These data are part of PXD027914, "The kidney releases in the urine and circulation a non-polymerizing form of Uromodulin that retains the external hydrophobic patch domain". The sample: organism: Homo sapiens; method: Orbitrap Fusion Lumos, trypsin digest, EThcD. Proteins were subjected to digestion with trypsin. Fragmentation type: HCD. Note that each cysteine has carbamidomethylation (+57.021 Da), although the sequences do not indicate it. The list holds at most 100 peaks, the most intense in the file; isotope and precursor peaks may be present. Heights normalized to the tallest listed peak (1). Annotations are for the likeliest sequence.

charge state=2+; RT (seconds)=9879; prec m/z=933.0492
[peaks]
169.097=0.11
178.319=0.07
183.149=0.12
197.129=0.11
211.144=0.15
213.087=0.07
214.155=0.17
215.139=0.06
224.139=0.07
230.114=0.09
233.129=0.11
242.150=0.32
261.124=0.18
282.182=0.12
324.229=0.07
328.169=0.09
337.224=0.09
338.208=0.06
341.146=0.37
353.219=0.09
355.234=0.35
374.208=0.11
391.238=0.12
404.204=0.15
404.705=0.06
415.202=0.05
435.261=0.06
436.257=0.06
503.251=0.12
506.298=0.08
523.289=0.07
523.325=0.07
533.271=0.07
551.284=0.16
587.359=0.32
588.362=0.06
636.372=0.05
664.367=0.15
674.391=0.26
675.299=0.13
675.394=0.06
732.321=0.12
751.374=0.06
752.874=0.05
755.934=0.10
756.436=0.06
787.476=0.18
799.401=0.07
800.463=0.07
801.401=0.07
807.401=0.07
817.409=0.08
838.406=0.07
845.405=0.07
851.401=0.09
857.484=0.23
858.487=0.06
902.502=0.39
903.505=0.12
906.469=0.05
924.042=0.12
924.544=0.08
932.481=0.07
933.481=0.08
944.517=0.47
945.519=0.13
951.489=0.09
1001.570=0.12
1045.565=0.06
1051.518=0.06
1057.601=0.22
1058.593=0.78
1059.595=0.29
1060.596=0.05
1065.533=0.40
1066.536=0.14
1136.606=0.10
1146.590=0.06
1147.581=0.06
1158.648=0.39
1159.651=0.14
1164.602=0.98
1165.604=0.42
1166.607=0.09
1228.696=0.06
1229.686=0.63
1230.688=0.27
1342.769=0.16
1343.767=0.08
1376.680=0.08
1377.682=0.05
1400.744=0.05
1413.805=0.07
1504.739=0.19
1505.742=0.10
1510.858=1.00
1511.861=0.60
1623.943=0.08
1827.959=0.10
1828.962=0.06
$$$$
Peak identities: y8 (800.46), y9 +G (857.48), y10 +S (944.52), y11 +L (1057.60), y12 +T (1158.65), y13 +A (1229.69), y14 +I (1342.77), y15 +A (1413.81), y16 +P (1510.86), y16++ (755.93), y17 +L (1623.94), b2 +QL (242.15), b3 +L (355.23), b5 +PA (523.33), b2-H2O (224.14), b3-H2O (337.22), b3-NH3 (338.21), b4-NH3 (435.26), b5-NH3 (506.30), a2 (214.16), parent-H2O++ (924.04), int LPA (282.18), int LLP (324.23), int PAIA (353.22), y16++ isotope (756.44), y9 isotope (858.49), parent-H2O++ isotope (924.54), y10 isotope (945.52), y12 isotope (1159.65), y13 isotope (1230.69), y14 isotope (1343.77), y16 isotope (1511.86)
Assignment: QLLPAIATLSGGLAELAAR
Conf.: 99%
Formula: C83H145N23O25
Calculated monoisotopic mass: 1864.0782 Da
Precursor error: +3.0 ppm
Intensity explained: 40%
Bonds covered: 10 of 18
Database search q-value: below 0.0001
Neutral mass: 1864.084 Da
Residues whose order the peaks leave open: Q1-L2, G12-R19
Further peaks fit a co-eluting peptide: ITVNADHSLNVPDQPIIPYIEGDGIGVDISPVMIK, 4+, precursor 933.24. Ions: b2 (215.14), y3 (391.24), y5 (587.36), y6 (674.39), b7 (751.37), y7 (787.48), b8 (838.41), y8 (902.50), b9 (951.49), y9 (1001.57), y10 (1058.59), b10 (1065.53), b11 (1164.60), y12 (1228.70), b13 (1376.68), y14 (1400.74), b14 (1504.74), b17 (1827.96)